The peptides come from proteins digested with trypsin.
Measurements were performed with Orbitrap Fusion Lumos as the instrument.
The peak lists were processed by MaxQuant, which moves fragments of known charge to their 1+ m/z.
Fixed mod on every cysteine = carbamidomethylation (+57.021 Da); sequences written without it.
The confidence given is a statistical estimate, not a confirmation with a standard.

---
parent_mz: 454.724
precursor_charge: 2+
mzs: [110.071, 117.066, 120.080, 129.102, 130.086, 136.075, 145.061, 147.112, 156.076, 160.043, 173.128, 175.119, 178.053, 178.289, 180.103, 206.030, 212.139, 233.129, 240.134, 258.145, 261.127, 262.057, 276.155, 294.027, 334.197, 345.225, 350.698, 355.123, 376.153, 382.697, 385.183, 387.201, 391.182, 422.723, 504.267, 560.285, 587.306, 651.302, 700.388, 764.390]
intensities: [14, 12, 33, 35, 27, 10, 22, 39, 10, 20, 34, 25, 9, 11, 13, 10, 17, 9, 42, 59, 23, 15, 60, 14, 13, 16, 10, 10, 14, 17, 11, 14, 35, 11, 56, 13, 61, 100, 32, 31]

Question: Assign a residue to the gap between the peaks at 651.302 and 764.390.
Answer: The spacing of 113.088 matches leucine or isoleucine (L/I), whose residue mass is 113.084.

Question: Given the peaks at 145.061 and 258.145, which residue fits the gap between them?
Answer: Gap: 113.084 | Match: leucine or isoleucine (L/I) | Residue mass: 113.084

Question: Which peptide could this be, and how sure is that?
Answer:
* GSLM[Oxidation]IDEK (very high, 99%)

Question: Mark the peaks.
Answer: y1 (147.112); y2 (276.155); y3 (391.182); y4 (504.267); y5 (651.302); y6 (764.390); y6++ (382.697); b2 (145.061); b3 (258.145); y1-H2O (129.102); y1-NH3 (130.086); y5-CH4SO (587.306); y6-CH4SO (700.388); y6-CH4SO++ (350.698); b3-H2O (240.134); a2 (117.066); precursor-CH4SO++ (422.723); int LM[Oxidation] (261.127); int M[Oxidation]ID (376.153)

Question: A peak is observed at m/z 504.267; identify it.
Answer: m/z 504.267 is identified as y4, representing the last 4 residues (IDEK), charge 1+.

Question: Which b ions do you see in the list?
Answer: b2 and b3.

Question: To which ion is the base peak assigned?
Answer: m/z 651.302, ion y5, the last 5 residues (MIDEK), charge 1+.